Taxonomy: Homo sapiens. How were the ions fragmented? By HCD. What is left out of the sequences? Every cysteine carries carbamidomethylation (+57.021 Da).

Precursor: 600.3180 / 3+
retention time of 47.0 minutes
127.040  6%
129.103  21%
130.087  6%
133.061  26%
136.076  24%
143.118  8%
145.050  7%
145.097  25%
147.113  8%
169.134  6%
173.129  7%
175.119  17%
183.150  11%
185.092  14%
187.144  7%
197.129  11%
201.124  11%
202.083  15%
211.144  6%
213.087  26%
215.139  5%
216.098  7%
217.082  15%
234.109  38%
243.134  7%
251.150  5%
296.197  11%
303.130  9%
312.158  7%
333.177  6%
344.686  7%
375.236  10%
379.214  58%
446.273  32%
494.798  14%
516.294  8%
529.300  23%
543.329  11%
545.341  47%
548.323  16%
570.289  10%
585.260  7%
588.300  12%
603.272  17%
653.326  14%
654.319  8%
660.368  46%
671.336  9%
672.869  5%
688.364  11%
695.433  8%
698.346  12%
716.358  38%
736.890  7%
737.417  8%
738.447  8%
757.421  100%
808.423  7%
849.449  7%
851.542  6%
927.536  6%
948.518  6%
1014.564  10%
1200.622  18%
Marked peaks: 175.119 [y1]; 312.158 [int(PDV)]; 375.236 [y3]; 379.214 [y7++]; 446.273 [y4]; 545.341 [y5]; 570.289 [b12++]; 660.368 [y6]; 757.421 [y7]; 1014.564 [y10]; 1200.622 [y12]
What it could be:
  (+42.01)-GDKGAKGESGLPDVASLR (99%)
Calculated mass: 1797.9221 Da; Mass error: +5.6 ppm; Matched intensity: 36%; Cleavages seen: 8 of 17; From protein: Pulmonary surfactant-associated protein D (SFTPD, P35247); Species: Homo sapiens; Neutral mass: 1797.932 Da; Stretches of unproven order: G1-K6, G7-E8, S9-L11, S16-L17